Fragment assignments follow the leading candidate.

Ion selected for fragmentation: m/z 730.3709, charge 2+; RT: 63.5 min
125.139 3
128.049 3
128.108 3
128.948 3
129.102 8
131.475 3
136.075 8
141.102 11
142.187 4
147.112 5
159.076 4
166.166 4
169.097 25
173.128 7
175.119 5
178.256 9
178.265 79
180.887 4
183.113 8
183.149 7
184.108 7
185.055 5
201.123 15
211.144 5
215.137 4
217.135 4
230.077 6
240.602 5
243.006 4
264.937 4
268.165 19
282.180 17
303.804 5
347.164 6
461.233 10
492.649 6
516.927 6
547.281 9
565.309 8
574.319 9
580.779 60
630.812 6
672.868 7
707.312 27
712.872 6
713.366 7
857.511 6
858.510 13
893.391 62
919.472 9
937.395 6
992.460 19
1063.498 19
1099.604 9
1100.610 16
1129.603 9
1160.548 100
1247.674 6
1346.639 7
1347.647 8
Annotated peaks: 1160.548 = y(10); 893.391 = y(7); 580.779 = y(10)++; 707.312 = y(6); 169.097 = int. PA; 268.165 = int. VPA; 992.460 = y(8); 1063.498 = y(9); 282.180 = b(3)-H2O; 201.123 = b(2); 141.102 = int. PA-CO; 547.281 = y(5); 183.113 = b(2)-H2O; 1347.647 = y(12) iso1; 173.128 = a(2); 1346.639 = y(12); 347.164 = y(3)
Peptide matches:
#1 ISVPAVWC(cam)TVGRD	99%
Modified residues: carbamidomethylation on C8; Calculated mass: 1458.7289 Da; Mass error: -1.2 ppm; Share of listed intensity explained: 55%; Backbone bonds with an ion: 9 of 12; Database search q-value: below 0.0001

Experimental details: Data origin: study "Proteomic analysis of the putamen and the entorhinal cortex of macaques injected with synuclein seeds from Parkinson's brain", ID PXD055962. Experimental condition: organism: Papio (baboon). enzyme=trypsin. Measured on Orbitrap Fusion Lumos (HCD).